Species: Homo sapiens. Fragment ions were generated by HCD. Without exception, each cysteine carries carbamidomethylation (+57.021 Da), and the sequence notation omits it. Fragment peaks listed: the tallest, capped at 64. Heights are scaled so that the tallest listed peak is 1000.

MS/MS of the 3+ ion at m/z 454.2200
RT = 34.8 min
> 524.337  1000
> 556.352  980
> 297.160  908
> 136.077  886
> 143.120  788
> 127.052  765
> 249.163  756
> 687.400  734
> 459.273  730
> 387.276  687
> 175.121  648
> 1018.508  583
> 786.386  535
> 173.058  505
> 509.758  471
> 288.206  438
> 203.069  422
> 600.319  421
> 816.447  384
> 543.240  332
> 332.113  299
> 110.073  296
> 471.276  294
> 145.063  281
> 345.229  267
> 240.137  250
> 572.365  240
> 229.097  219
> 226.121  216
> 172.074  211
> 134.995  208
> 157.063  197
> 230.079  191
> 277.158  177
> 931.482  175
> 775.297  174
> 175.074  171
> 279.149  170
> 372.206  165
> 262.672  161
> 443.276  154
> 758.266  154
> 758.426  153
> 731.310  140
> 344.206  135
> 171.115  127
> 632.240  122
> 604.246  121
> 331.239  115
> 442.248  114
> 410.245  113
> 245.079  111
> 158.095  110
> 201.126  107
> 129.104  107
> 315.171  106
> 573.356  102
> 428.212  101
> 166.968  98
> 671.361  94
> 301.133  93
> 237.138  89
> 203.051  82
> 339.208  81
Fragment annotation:
175.121: y1 +R
288.206: y2 +I
387.276: y3 +V
524.337: y4 +H
262.672: y4++
687.400: y5 +Y
344.206: y5++
816.447: y6 +E
931.482: y7 +D
1018.508: y8 +S
509.758: y8++
173.058: b2 +GN[Deamidated]
230.079: b3 +G
158.095: y1-NH3
145.063: a2
332.113: internal-SDE
110.073: immonium H
136.077: immonium Y
Peptide call: GN[Deamidated]GISDEYHVIR 90%
Mods: deamidation on N2; Explained intensity: 40%; Bonds covered: 10 of 11; Protein: Glutaryl-CoA dehydrogenase, mitochondrial (GCDH, Q92947); Neutral mass: 1359.638 Da; Order not shown by the fragments: G1-N2